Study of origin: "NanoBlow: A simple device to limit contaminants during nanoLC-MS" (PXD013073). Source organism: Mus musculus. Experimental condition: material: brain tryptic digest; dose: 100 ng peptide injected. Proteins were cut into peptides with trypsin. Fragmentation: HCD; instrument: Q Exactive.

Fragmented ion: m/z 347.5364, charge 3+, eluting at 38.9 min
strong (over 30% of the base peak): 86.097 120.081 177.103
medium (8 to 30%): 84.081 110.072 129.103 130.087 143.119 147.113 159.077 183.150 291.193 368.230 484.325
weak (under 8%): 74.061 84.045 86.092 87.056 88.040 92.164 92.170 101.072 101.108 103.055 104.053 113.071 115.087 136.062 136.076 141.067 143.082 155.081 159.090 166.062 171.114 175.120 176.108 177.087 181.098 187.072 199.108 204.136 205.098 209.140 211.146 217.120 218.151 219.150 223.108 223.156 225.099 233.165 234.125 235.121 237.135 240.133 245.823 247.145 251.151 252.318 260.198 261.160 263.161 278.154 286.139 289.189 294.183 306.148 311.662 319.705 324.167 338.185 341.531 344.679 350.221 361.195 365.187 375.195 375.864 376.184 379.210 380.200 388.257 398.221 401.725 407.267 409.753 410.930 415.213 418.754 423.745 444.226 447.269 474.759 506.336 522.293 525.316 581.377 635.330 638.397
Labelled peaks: 147.113 -> y1, 74.061 -> y1 2+, 218.151 -> y2, 289.189 -> y3, 388.257 -> y4, 525.316 -> y5, 263.161 -> y5 2+, 638.397 -> y6, 319.705 -> y6 2+, 368.230 -> y7 2+, 245.823 -> y7 3+, 418.754 -> y8 2+, 205.098 -> b2, 306.148 -> b3, 129.103 -> y1-H2O, 130.087 -> y1-NH3, 409.753 -> y8-H2O 2+, 635.330 -> b6-H2O, 177.103 -> a2, 278.154 -> a3, 341.531 -> precursor-H2O 3+, 115.087 -> int AA-CO, 143.082 -> int AA, 143.119 -> int VA-CO, 171.114 -> int VA, 181.098 -> int TP-H2O, 183.150 -> int PL-CO, 199.108 -> int TP, 209.140 -> int HV-CO, 211.146 -> int PL, 223.156 -> int LH-CO, 237.135 -> int HV, 251.151 -> int LH, 350.221 -> int LHV, 379.210 -> int HVAA, 84.081 -> imm. K-NH3, 86.097 -> imm. L/I, 101.108 -> imm. K, 110.072 -> imm. H, 120.081 -> imm. F
Proposed peptide: GFTPLHVAAK (high)
Modifications: none
Chemical formula: C49H77N13O12
Measured neutral mass: 1039.587 Da
Order taken from the database: G1-F2